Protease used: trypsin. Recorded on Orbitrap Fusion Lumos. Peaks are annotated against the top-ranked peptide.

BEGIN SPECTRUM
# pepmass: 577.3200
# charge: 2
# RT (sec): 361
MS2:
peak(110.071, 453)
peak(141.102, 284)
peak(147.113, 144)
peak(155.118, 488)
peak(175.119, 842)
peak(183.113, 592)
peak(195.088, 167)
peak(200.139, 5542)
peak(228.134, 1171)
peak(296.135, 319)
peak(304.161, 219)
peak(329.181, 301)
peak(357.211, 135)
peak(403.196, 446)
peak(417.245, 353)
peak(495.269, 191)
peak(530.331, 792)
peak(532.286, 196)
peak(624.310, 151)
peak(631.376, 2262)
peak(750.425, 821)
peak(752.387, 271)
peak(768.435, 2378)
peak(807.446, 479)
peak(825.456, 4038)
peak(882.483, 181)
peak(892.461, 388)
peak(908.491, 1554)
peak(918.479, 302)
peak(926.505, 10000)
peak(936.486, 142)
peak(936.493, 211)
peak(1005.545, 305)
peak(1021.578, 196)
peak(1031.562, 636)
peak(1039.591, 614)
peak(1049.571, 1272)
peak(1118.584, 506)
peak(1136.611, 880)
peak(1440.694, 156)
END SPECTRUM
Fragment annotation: y1 at 175.119; y2 at 304.161; y3 at 417.245; y4 at 530.331; y5 at 631.376; y6 at 768.435; y7 at 825.456; y8 at 926.505; y9 at 1039.591; b2 at 228.134; b3 at 329.181; b6 at 624.310; y6-H2O at 750.425; y7-H2O at 807.446; y8-H2O at 908.491; y9-H2O at 1021.578; a2 at 200.139; int(GH) at 195.088; int(TGH) at 296.135; imm. H at 110.071
Hits:
* NITGHTLLER 99%
Modifications: none | Formula: C49H84N16O16 | Theoretical neutral mass: 1152.6251 Da | Precursor error: +0.3 ppm | Share of listed intensity explained: 81% | Cleavages seen: 9 of 9 | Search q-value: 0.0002 | Precursor neutral mass: 1152.625 Da | Order not shown by the fragments: none